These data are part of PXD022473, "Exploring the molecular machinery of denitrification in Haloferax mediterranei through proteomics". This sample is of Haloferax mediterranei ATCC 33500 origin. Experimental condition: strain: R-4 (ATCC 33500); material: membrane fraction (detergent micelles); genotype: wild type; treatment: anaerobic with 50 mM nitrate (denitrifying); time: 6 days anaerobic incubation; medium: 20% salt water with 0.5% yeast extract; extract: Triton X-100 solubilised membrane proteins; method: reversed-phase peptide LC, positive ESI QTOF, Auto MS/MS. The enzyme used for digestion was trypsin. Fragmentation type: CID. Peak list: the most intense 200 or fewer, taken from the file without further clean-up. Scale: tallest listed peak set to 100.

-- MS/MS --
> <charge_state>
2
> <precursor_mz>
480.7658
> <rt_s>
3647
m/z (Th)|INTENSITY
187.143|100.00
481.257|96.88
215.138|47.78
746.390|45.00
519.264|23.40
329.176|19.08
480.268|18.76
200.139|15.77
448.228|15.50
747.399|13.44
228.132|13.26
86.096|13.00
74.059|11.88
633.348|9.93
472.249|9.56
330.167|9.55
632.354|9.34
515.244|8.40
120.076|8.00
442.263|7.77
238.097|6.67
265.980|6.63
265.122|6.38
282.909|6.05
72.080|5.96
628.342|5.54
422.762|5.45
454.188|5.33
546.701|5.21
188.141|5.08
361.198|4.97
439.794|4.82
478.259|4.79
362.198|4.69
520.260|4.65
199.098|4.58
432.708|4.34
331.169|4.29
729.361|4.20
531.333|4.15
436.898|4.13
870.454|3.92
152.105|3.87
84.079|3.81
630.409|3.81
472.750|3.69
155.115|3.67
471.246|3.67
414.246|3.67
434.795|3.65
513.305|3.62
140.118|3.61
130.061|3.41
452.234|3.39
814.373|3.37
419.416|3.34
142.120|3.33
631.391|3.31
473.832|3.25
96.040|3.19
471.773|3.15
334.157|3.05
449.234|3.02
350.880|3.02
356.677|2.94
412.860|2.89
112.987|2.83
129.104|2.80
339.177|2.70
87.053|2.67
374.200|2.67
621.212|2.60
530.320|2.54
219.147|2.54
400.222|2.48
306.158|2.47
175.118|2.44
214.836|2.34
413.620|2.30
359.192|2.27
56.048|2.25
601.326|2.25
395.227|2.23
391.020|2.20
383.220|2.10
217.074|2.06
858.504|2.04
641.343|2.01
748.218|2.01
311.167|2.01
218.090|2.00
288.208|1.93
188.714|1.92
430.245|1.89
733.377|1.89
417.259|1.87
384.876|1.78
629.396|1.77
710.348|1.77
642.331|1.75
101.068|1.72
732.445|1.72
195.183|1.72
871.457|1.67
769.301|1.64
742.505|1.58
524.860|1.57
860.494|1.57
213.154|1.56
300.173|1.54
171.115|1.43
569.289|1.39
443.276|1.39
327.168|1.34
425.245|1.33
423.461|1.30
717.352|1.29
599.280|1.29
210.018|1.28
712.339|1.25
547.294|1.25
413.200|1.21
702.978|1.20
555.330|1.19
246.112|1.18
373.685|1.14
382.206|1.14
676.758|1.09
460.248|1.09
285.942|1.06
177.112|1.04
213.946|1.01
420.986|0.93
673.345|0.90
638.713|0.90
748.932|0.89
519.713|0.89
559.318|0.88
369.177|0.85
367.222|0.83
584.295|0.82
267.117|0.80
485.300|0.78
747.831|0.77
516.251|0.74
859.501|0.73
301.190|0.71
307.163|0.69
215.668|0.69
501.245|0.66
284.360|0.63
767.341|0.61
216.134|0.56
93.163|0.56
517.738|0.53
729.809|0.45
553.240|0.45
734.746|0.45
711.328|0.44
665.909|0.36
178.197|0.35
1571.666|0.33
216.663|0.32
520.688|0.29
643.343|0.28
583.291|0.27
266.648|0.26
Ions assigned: 187.143 (a2), 215.138 (b2), 746.390 (y6), 519.264 (y4), 329.176 (b3), 200.139 (internal LN-28), 448.228 (y3), 747.399 (y6 13C), 228.132 (internal LN), 86.096 (imm. L/I), 74.059 (a1), 472.249 (prec-17^2), 632.354 (y5), 442.263 (b4), 361.198 (y2), 729.361 (y6-17), 472.750 (prec-17^2 13C), 513.305 (b5), 449.234 (y3 13C), 175.118 (y1), 311.167 (b3-18), 430.245 (y7^2), 425.245 (b4-17), 301.190 (a3)
Proposed peptide: TLNLASWR 0.99
Mods: none
Chemical formula: C43H69N13O12
Calculated monoisotopic mass: 959.5189 Da
Precursor error: -1.9 ppm
Bond coverage: 7 of 7
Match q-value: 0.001
Protein match: DUF5808 domain-containing protein (HFX_1985, I3R618)
Species: Haloferax mediterranei
Residues whose order the peaks leave open: none